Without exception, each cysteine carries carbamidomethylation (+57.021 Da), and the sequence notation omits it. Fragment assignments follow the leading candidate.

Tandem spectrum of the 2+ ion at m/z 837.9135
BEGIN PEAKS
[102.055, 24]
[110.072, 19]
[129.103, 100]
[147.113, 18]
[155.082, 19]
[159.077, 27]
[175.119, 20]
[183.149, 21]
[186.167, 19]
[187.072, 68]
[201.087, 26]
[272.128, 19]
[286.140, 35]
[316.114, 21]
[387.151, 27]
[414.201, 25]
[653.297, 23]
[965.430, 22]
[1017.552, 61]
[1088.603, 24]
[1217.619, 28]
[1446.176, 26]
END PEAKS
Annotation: imm. E 102.06, y1-18 129.10, y1 147.11, a2 159.08, b2 187.07, internal AE 201.09, b3 316.11, b4 387.15, y10 1017.55, y11 1088.60, y12 1217.62
Interpretation: DAEAAEATAEGALKAEK
Certainty: very likely, 90%
Elemental formula: C69H115N19O29
Error: +1.0 ppm
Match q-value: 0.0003
Observed mass: 1673.812 Da
Order not shown by the fragments: D1-A2, T8-E16

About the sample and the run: The sample analysed here came from Homo sapiens. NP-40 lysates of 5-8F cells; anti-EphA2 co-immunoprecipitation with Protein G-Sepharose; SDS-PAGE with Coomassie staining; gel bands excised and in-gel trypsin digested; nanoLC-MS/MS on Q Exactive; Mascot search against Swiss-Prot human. Recorded for this sample: strain: 5-8F nasopharyngeal carcinoma cell line; material: cell lysate; health: nasopharyngeal carcinoma; extract: anti-EphA2 co-immunoprecipitate, SDS-PAGE in-gel tryptic digest. The protein sample was treated with trypsin for digestion. MS2 spectra: HCD, acquired on Q Exactive.